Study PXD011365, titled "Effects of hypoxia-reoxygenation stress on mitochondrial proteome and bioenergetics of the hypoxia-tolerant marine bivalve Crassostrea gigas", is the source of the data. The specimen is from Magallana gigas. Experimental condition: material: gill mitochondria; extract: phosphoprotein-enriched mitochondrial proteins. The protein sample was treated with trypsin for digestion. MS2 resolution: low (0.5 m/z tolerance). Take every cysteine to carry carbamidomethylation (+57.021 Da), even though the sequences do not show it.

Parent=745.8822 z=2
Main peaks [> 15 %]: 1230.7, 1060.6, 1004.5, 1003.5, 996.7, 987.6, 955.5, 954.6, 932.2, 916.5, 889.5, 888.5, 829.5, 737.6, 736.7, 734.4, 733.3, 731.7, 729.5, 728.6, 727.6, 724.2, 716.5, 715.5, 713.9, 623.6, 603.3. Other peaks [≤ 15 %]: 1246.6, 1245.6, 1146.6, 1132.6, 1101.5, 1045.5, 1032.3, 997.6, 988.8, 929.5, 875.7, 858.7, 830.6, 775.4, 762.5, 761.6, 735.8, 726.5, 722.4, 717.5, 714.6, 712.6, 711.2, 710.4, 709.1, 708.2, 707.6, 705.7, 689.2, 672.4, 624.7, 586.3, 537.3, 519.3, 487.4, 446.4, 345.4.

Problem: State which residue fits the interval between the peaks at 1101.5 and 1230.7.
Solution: The residue mass of glutamate (E) is 129.0, which matches the gap of 129.2.

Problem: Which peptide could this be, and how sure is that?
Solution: LM[+15.9949]EM[+15.9949]PANLLTPTK (confidence 99%)

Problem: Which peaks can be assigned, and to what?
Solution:
m/z 446.4: y4
m/z 519.3: b4-H2O
m/z 537.3: b4
m/z 672.4: y6
m/z 736.7: precursor-H2O++
m/z 954.6: y9
m/z 955.5: y9 13C
m/z 1045.5: b9
m/z 1101.5: y10
m/z 1146.6: b10
m/z 1230.7: y11